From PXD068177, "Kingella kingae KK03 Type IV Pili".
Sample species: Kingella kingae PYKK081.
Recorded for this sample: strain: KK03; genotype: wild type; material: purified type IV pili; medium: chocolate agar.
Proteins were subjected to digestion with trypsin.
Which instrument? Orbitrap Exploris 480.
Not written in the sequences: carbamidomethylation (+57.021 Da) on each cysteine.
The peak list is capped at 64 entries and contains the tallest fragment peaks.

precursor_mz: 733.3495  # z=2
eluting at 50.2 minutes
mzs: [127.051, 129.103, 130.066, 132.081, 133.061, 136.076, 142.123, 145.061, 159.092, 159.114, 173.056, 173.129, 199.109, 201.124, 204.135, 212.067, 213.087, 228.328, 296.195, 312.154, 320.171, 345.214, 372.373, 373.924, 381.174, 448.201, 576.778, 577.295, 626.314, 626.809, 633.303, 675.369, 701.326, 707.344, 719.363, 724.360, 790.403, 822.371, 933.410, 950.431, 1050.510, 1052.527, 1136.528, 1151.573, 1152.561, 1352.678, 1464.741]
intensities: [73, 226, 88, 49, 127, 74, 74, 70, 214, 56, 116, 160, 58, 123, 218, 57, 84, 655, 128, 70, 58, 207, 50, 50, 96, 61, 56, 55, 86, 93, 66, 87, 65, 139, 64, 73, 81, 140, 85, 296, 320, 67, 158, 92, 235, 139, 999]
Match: ETVSVQDYTGPNR
Reliability: 90%
Modified residues: none; Formula: C61H96N18O24; Monoisotopic mass: 1464.6845 Da; Precursor mass error: -0.0 ppm; Intensity explained: 17%; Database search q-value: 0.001; Observed mass: 1464.684 Da; Residues the ladder does not order: E1-V3, S4-V5, Y8-R13
Annotated peaks:
136.076: immonium Y
213.087: b2-H2O+
312.154: b3-H2O+
626.314: b6-H2O+
707.344: y6+
822.371: y7+
933.410: y8-NH3+
950.431: y8+
1136.528: y10+